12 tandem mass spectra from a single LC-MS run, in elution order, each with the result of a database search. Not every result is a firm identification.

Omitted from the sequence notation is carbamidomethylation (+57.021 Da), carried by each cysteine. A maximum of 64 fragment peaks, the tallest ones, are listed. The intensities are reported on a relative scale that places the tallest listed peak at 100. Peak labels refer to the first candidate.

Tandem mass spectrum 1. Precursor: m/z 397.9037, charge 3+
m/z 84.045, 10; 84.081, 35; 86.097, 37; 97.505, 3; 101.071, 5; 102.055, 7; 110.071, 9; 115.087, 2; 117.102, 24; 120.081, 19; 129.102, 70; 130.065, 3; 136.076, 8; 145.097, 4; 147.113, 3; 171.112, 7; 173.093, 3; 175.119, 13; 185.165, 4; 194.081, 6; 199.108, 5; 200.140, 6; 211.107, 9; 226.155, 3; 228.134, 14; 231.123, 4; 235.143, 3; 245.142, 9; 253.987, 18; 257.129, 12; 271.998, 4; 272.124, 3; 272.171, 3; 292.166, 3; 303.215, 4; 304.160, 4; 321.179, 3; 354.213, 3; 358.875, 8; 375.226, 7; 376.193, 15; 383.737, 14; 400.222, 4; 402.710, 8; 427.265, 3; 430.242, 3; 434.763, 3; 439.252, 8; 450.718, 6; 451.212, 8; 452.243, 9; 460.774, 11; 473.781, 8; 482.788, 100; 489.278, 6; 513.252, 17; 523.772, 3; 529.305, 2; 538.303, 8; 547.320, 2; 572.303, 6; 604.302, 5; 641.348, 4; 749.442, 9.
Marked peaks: 175.12 -> y1, 272.17 -> y2, 383.74 -> y6^2, 482.79 -> y8^2, 228.13 -> b2, 749.44 -> y6-NH3, 375.23 -> y6-NH3^2, 473.78 -> y8-H2O^2, 538.30 -> y9-NH3^2, 211.11 -> b2-NH3, 200.14 -> a2, 84.05 -> immonium Q-NH3, 86.10 -> immonium L/I, 101.07 -> immonium Q
Possible sequences: {"VQPTPLRQPR": "high"}
Modified residues: none
Backbone bonds with an ion: 4 of 9
Residues the ladder does not order: V1-Q2, P3-T4, P5-Q8

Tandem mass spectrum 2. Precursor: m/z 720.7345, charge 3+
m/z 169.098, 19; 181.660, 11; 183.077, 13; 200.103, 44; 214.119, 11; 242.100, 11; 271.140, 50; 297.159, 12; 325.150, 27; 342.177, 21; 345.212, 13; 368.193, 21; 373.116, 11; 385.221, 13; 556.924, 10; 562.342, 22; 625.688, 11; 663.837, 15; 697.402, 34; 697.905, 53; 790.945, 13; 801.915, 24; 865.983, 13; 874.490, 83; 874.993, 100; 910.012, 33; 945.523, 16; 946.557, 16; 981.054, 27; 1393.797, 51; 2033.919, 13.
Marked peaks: 345.21 -> y3, 1393.80 -> y13, 697.40 -> y13^2, 874.49 -> y17^2, 910.01 -> y18^2, 945.52 -> y19^2, 981.05 -> y20^2, 200.10 -> b2, 271.14 -> b3, 342.18 -> b4, 865.98 -> y17-NH3^2, 183.08 -> b2-NH3, 325.15 -> b4-NH3, 169.10 -> int AP, 214.12 -> int AAA, 368.19 -> int PAQA, 697.91 -> y13^2 isotope, 874.99 -> y17^2 isotope
Possible sequences: {"AQAAAPASVPAQAPKRTQAPTK": "high"}
Modified residues: none
Backbone bonds with an ion: 6 of 21
Residues the ladder does not order: A1-Q2, P6-V9, P10-A19, P20-K22

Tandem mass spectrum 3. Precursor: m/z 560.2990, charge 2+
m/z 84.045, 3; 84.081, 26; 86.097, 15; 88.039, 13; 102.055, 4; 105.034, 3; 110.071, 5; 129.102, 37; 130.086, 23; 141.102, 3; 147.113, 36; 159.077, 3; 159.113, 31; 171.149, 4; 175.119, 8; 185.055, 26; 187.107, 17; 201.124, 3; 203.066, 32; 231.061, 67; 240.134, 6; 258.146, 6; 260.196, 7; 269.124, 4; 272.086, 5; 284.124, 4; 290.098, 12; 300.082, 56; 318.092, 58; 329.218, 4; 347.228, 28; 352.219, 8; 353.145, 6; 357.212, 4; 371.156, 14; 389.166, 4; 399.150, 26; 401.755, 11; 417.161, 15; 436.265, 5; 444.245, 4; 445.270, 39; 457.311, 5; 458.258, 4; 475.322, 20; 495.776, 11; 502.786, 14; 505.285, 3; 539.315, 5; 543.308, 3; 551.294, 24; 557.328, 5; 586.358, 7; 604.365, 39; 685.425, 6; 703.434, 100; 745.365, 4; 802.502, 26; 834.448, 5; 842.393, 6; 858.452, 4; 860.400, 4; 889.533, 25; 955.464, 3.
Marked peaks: 147.11 -> y1, 260.20 -> y2, 347.23 -> y3, 475.32 -> y4, 604.37 -> y5, 703.43 -> y6, 352.22 -> y6^2, 802.50 -> y7, 401.76 -> y7^2, 889.53 -> y8, 445.27 -> y8^2, 502.79 -> y9^2, 231.06 -> b2, 318.09 -> b3, 417.16 -> b4, 860.40 -> b8, 129.10 -> y1-H2O, 130.09 -> y1-NH3, 329.22 -> y3-H2O, 457.31 -> y4-H2O, 586.36 -> y5-H2O, 685.43 -> y6-H2O, 436.27 -> y8-H2O^2, 300.08 -> b3-H2O, 399.15 -> b4-H2O, 842.39 -> b8-H2O, 955.46 -> b9-H2O, 88.04 -> a1, 203.07 -> a2, 290.10 -> a3, 389.17 -> a4, 551.29 -> prec-H2O^2, 159.11 -> int SV-CO, 187.11 -> int SV, 201.12 -> int SL, 240.13 -> int EK-H2O, 258.15 -> int EK, 357.21 -> int VEK, 444.25 -> int VEKS, 458.26 -> int EKSL, 84.05 -> immonium E-H2O, 84.08 -> immonium K-NH3, 86.10 -> immonium L/I, 102.06 -> immonium E
Possible sequences: {"DDSVVEKSLK": "very high"}
Modified residues: none
Backbone bonds with an ion: 9 of 9
Residues the ladder does not order: none

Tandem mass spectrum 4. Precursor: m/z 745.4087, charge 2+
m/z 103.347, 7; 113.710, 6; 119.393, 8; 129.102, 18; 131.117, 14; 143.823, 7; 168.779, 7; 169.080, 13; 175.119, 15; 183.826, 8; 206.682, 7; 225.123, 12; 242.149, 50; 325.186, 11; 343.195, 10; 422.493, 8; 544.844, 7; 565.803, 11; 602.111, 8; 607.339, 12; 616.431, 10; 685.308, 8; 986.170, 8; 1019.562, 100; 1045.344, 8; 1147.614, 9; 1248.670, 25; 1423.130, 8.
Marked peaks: 607.34 -> y5, 1019.56 -> y9, 1147.61 -> y10, 1248.67 -> y11, 242.15 -> b3, 343.20 -> b4, 129.10 -> y1-H2O, 565.80 -> y10-NH3^2, 325.19 -> b4-H2O
Possible sequences: {"AVATQQRGAVFVDK": "high"}
Modified residues: none
Backbone bonds with an ion: 4 of 13
Residues the ladder does not order: A1-A3, Q6-A9, V10-K14

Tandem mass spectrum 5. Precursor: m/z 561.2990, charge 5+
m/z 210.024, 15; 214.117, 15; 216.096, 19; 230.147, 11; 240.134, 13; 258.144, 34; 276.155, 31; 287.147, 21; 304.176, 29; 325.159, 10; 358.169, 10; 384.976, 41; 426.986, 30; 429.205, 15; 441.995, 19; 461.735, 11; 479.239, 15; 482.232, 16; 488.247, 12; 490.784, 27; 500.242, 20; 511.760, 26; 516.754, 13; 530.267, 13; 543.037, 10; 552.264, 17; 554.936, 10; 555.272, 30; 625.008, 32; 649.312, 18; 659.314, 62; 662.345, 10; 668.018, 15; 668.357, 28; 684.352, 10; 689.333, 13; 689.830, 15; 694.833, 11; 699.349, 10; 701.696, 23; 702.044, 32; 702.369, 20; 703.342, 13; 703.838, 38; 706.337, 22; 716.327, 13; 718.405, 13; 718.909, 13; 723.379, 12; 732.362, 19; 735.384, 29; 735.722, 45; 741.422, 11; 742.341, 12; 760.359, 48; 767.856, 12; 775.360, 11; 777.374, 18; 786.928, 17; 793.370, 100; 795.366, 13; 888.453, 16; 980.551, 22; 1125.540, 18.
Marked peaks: 980.55 -> y8, 490.78 -> y8^2, 718.41 -> y13^2, 786.93 -> y14^2, 625.01 -> y17^3, 668.02 -> y18^3, 701.70 -> y19^3, 735.38 -> y20^3, 216.10 -> b3, 358.17 -> b5, 429.21 -> b6, 500.24 -> b7, 482.23 -> b7-H2O, 775.36 -> b17-NH3^2, 668.36 -> y18^3 isotope, 718.91 -> y13^2 isotope, 735.72 -> y20^3 isotope
Possible sequences: {"SGAAAAAVTTETAQHAQGAKPQVQPQKR": "high"}
Modified residues: none
Backbone bonds with an ion: 11 of 27
Residues the ladder does not order: S1-A3, T12-Q14, A16-K20, P21-R28
Looks chimeric with: FRPEETKSGPFEEK (3+), giving 276.16 -> y2, 304.18 -> b2, 530.27 -> b4, 552.26 -> y4, 649.31 -> y5, 706.34 -> y6, 760.36 -> b6, 793.37 -> y7, 888.45 -> b7

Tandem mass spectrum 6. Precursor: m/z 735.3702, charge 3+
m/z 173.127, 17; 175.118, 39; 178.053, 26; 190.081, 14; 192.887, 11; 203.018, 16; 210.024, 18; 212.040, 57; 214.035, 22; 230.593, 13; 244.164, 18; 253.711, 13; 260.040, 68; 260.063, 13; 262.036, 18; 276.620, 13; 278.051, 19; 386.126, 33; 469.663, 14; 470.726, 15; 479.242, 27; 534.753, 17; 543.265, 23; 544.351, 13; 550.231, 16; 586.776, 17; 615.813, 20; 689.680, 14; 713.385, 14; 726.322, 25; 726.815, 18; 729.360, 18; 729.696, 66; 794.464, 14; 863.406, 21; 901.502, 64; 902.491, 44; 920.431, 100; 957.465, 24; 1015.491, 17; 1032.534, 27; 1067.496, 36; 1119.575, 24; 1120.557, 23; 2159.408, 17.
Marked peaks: 175.12 -> y1, 544.35 -> y4, 901.50 -> y7, 1032.53 -> y8, 1119.58 -> y9, 957.47 -> b8, 479.24 -> b8^2, 543.27 -> b9^2, 586.78 -> b10^2, 1015.49 -> b17^2, 615.81 -> y10-NH3^2, 470.73 -> b8-NH3^2, 1067.50 -> b9-H2O, 534.75 -> b9-NH3^2, 729.36 -> prec-H2O^3, 729.70 -> prec-NH3^3
Possible sequences: {"LRNKSNEDQSMGNWQIKR": "high"}
Modified residues: none
Backbone bonds with an ion: 6 of 17
Residues the ladder does not order: L1-D8, G12-W14, Q15-K17

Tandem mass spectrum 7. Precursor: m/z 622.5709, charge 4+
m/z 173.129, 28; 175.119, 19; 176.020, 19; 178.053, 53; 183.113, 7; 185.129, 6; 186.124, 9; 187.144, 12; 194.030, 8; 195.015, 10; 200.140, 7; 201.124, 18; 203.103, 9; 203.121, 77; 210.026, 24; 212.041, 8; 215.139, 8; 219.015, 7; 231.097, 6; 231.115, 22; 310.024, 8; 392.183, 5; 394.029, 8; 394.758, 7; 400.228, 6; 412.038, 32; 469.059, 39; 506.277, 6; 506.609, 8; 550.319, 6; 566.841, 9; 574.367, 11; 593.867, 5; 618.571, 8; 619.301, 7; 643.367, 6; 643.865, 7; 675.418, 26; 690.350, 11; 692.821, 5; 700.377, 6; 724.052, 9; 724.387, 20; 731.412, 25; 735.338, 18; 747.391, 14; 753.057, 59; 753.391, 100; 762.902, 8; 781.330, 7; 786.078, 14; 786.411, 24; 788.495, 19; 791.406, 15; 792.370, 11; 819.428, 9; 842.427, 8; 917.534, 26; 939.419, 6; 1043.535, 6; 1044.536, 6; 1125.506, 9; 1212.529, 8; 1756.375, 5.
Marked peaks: 175.12 -> y1, 574.37 -> y5, 675.42 -> y6, 788.50 -> y7, 394.76 -> y7^2, 917.53 -> y8, 566.84 -> y10^2, 724.05 -> y19^3, 753.06 -> y20^3, 786.08 -> y21^3, 231.12 -> b2, 200.14 -> y3-NH3^2, 724.39 -> y13-H2O^2, 203.12 -> a2, 753.39 -> y20^3 isotope, 786.41 -> y21^3 isotope
Possible sequences: {"MVSGAYRQEFGESKEITSAIKR": "high"}
Modified residues: none
Backbone bonds with an ion: 9 of 21
Residues the ladder does not order: G4-E12, S13-K14, S18-K21

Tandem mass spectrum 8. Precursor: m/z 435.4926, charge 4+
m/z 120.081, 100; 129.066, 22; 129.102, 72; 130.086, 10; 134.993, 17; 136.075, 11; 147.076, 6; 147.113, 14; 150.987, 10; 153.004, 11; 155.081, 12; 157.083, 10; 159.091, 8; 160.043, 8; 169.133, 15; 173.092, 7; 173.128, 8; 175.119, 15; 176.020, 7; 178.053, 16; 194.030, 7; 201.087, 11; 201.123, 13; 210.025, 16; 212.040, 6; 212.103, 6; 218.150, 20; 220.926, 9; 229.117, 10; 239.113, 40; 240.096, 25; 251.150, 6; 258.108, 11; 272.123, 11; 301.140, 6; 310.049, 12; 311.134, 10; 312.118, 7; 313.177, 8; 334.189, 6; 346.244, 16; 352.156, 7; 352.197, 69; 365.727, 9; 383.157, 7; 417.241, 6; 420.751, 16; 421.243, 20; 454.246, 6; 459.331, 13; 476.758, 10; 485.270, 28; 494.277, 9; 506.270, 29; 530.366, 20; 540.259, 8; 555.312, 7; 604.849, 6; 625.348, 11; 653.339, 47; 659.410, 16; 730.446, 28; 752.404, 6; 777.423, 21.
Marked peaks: 147.11 -> y1, 218.15 -> y2, 346.24 -> y3, 459.33 -> y4, 530.37 -> y5, 659.41 -> y6, 730.45 -> y7, 365.73 -> y7^2, 494.28 -> y9^2, 239.11 -> b2, 352.20 -> b3, 506.27 -> b5, 653.34 -> b6, 752.40 -> b7, 129.10 -> y1-H2O, 130.09 -> y1-NH3, 201.12 -> y2-NH3, 420.75 -> y8-H2O^2, 421.24 -> y8-NH3^2, 485.27 -> y9-H2O^2, 334.19 -> b3-H2O, 625.35 -> a6, 155.08 -> int PG, 173.09 -> int AE-CO, 201.09 -> int AE, 229.12 -> int VE, 240.10 -> int EQ-H2O, 251.15 -> int HL, 258.11 -> int EQ, 272.12 -> int AEA, 120.08 -> immonium F
Possible sequences: {"THLPGFVEQAEALKAK": "very high"}
Modified residues: none
Backbone bonds with an ion: 12 of 15
Residues the ladder does not order: T1-H2, P4-G5, E8-Q9

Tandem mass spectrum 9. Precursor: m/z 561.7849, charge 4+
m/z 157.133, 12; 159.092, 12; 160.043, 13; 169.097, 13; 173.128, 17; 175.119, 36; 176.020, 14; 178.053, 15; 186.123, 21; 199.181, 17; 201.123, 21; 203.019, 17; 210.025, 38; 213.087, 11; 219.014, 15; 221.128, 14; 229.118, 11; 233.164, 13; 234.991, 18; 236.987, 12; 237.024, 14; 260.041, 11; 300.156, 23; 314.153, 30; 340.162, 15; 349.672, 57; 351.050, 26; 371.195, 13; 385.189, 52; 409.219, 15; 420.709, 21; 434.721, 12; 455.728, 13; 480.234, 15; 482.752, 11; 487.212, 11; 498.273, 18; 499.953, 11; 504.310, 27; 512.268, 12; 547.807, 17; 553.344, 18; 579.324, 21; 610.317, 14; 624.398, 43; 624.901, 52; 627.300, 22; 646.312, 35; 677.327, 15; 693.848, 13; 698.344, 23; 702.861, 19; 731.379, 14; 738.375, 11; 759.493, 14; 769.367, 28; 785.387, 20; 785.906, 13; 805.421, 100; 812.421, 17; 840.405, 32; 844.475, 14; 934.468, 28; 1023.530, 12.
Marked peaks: 175.12 -> y1, 409.22 -> y3, 579.32 -> y5, 805.42 -> y7, 934.47 -> y8, 646.31 -> y12^2, 702.86 -> y13^2, 738.38 -> y14^2, 480.23 -> b4, 627.30 -> b5, 314.15 -> b5^2, 698.34 -> b6, 349.67 -> b6^2, 769.37 -> b7, 385.19 -> b7^2, 840.41 -> b8, 420.71 -> b8^2, 693.85 -> y13-H2O^2, 812.42 -> a8, 186.12 -> int GK, 300.16 -> int EGI
Possible sequences: {"RHEGFAAALGDGKEPEGIFSR": "very high"}
Modified residues: none
Backbone bonds with an ion: 11 of 20
Residues the ladder does not order: R1-G4, G10-K13, P15-E16, G17-I18, F19-S20

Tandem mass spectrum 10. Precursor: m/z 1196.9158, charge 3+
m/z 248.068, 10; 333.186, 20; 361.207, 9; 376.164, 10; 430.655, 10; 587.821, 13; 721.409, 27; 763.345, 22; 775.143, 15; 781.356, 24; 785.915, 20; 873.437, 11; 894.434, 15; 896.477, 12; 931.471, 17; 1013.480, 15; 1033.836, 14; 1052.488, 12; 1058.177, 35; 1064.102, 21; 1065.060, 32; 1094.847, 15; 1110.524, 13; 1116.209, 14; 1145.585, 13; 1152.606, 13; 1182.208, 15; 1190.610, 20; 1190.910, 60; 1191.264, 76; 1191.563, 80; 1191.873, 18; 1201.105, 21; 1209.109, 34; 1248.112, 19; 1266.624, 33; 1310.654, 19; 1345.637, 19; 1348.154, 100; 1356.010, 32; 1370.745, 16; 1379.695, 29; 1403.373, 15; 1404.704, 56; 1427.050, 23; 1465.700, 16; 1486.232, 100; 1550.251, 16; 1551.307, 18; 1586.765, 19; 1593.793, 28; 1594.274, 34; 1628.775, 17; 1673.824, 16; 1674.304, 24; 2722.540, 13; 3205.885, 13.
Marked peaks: 721.41 -> y5, 361.21 -> y5^2, 587.82 -> y9^2, 785.92 -> y13^2, 931.47 -> y16^2, 1065.06 -> y19^2, 1209.11 -> y21^2, 1266.62 -> y22^2, 1348.15 -> y23^2, 1404.70 -> y24^2, 1486.23 -> y25^2, 1550.25 -> y26^2, 1593.79 -> y27^2, 1673.82 -> y28^2, 1116.21 -> y28^3, 781.36 -> b6, 894.43 -> b7, 763.35 -> b6-H2O, 1190.91 -> prec-H2O^3, 248.07 -> int CS, 376.16 -> int CSK
Possible sequences: {"EICSKYIYDQCPAVAGYGPIEQLPDYNRIR": "high"}
Modified residues: only the fixed ones
Backbone bonds with an ion: 13 of 29
Residues the ladder does not order: E1-I2, Q10-C11, P12-V14, A15-Y17, G18-E21, Q22-D25, Y26-R30

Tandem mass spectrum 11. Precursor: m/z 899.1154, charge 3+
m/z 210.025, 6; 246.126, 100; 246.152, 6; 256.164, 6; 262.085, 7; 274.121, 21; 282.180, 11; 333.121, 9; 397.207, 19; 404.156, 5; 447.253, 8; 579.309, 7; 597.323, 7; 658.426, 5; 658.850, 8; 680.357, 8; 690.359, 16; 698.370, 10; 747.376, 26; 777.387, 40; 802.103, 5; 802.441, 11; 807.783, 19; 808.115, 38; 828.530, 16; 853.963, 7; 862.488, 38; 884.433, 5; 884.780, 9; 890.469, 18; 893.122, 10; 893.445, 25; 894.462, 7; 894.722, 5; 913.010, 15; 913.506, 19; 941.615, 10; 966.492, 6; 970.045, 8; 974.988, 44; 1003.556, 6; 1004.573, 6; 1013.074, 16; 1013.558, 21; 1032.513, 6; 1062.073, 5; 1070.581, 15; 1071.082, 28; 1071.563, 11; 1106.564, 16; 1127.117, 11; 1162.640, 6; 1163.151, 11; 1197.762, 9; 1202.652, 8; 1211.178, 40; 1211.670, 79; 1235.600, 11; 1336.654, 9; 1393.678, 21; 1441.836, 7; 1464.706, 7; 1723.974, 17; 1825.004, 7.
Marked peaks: 658.85 -> y11^2, 974.99 -> y17^2, 1032.51 -> y18^2, 747.38 -> b7, 884.43 -> b16^2, 966.49 -> y17-NH3^2, 893.12 -> prec-H2O^3, 893.45 -> prec-NH3^3
Possible sequences: {"GAFSRLDPTGTFEKEMIGRIPCGR": "low"}
Looks chimeric with: CIPALDSLTPANEDQKIGIEIIKR (3+), giving 274.12 -> b2, 658.43 -> y5, 828.53 -> y7, 941.62 -> y8, 1197.76 -> y10, 1441.84 -> y12, 1723.97 -> y15

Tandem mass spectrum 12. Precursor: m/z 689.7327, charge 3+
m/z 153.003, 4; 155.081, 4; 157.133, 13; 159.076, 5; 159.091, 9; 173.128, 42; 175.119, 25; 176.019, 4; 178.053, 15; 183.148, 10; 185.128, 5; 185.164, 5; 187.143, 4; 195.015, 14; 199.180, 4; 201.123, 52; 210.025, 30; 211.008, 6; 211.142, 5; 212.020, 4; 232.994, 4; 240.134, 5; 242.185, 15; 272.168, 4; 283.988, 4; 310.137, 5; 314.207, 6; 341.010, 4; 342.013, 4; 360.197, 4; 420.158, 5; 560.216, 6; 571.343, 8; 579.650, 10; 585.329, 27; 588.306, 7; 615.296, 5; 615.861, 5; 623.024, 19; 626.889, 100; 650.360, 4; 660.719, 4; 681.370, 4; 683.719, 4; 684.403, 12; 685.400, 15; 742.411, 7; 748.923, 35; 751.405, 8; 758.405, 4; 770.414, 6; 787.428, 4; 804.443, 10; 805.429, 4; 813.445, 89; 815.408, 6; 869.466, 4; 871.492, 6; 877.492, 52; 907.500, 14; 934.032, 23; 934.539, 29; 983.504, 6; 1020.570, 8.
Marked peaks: 175.12 -> y1, 626.89 -> y11^2, 684.40 -> y12^2, 748.92 -> y13^2, 813.45 -> y14^2, 877.49 -> y15^2, 585.33 -> y15^3, 934.03 -> y16^2, 623.02 -> y16^3, 660.72 -> y17^3, 201.12 -> b2, 314.21 -> b3, 571.34 -> b5, 815.41 -> b7, 983.50 -> b9, 804.44 -> y14-H2O^2, 173.13 -> a2, 242.19 -> int LK, 934.54 -> y16^2 isotope
Possible sequences: {"SLLKEEDPAVLISEVLRR": "high"}
Modified residues: none
Backbone bonds with an ion: 9 of 17
Residues the ladder does not order: P8-A9, V10-R17

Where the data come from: Species in the dataset: Homo sapiens and Mus musculus. Protein digestion was performed with trypsin. Measured on Q Exactive.